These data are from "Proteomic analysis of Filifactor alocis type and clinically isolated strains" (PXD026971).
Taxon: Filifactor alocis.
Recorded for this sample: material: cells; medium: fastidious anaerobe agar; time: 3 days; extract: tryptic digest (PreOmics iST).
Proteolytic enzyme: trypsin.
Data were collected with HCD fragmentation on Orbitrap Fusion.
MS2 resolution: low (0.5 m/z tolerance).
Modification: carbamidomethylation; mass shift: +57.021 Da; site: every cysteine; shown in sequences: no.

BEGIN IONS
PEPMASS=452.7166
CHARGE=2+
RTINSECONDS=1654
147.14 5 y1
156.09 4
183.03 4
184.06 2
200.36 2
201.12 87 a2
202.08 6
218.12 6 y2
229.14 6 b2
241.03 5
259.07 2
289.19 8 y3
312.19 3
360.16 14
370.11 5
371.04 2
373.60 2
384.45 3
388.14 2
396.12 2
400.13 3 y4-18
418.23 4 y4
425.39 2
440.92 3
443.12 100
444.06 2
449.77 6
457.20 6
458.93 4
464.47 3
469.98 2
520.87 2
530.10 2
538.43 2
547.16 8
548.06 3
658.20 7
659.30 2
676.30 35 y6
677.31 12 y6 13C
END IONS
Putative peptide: DIEEEAAK (prob. 99%)
Elemental formula: C37H61N9O17
Calculated mass: 903.4185 Da
Matched intensity: 44%
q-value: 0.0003
Protein's organism: Filifactor alocis
Measured neutral mass: 903.419 Da
Residues whose order the peaks leave open: D1-I2